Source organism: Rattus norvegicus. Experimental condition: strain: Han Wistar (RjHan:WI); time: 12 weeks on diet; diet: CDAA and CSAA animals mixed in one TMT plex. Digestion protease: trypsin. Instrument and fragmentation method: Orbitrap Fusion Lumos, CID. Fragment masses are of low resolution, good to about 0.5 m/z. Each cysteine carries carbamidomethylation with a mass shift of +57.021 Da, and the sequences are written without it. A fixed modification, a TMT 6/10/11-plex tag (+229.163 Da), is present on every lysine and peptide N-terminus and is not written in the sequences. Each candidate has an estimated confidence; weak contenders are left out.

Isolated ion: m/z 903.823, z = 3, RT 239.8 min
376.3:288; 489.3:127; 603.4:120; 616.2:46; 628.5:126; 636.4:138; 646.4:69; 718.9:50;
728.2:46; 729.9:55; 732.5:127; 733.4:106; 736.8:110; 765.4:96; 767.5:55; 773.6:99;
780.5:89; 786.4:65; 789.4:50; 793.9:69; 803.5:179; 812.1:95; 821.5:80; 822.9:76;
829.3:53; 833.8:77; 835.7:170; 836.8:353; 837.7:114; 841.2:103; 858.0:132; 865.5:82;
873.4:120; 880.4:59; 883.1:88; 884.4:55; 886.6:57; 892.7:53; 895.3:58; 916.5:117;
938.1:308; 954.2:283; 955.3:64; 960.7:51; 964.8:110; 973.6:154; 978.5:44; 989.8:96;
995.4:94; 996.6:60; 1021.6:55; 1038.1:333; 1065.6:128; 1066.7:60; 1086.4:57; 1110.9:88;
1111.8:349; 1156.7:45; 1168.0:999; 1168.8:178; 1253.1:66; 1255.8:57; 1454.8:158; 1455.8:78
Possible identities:
* VFFIESICNDPEIIAENIK | high
Modified residues: only the fixed ones; Molecular formula: C118[13C]8H199N25[15N]2O36S; Theoretical neutral mass: 2708.4501 Da; Intensity explained: 42%; Cleavages seen: 10 of 18; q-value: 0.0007; Protein match: 6-phosphofructo-2-kinase/fructose-2,6-bisphosphatase 1 (Pfkfb1, P07953); Protein's organism: Rattus norvegicus; Order taken from the database: V1-E5, S6-I7, C8-D10, P11-E12
Peak assignments:
376.3  y1
489.3  y2
603.4  y3
732.5  y4
803.5  y5
916.5  y6
1255.8  y9
628.5  y9^2
822.9  y12^2
865.5  b5
1065.6  b7
1454.8  b10
841.2  b12^2
954.2  b14^2
989.8  b15^2
1168.0  b18^2
978.5  y15-H2O^2
718.9  b10-H2O^2
767.5  b11-H2O^2
1066.7  b7 13C
1455.8  b10 13C